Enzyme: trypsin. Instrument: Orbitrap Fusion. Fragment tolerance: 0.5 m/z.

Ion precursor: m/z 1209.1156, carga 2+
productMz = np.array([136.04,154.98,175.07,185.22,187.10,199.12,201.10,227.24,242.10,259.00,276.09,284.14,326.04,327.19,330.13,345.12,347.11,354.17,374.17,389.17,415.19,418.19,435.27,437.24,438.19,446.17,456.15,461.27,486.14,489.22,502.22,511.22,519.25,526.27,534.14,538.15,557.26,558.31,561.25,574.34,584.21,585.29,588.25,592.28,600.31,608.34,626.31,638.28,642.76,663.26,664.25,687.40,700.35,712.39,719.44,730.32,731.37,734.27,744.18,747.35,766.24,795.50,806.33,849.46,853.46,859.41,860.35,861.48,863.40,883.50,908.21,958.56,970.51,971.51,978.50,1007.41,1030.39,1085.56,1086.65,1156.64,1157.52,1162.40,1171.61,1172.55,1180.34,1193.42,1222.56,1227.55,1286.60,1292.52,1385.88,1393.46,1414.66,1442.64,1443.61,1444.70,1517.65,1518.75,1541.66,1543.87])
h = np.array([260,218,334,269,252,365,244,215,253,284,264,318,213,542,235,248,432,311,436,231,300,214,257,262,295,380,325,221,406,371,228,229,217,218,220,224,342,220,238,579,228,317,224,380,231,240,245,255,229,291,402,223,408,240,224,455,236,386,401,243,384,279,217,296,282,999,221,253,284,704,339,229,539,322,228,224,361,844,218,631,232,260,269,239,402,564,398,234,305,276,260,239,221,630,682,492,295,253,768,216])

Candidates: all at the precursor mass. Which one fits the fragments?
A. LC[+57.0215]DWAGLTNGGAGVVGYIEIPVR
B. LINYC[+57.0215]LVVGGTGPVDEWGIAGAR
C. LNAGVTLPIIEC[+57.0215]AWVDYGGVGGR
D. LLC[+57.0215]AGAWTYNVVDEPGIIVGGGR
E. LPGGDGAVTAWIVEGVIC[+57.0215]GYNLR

Pick B, LINYC[+57.0215]LVVGGTGPVDEWGIAGAR. Count of matched b and y ions: 2 for A, 11 for B, 3 for C, 4 for D and 2 for E.

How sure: 0.99
Matched peaks:
136.04,immonium Y
175.07,y1+
199.12,a2+
227.24,b2+
374.17,y4+
486.14,b4-H2O+
526.27,y6-H2O+
664.25,b5+
712.39,y7-H2O+
730.32,y7+
731.37,y7+ 13C
859.41,y8+
860.35,y8+ 13C
1227.55,y12+
1442.64,y15+
1443.61,b14+
1444.70,b14+ 13C
1541.66,y16+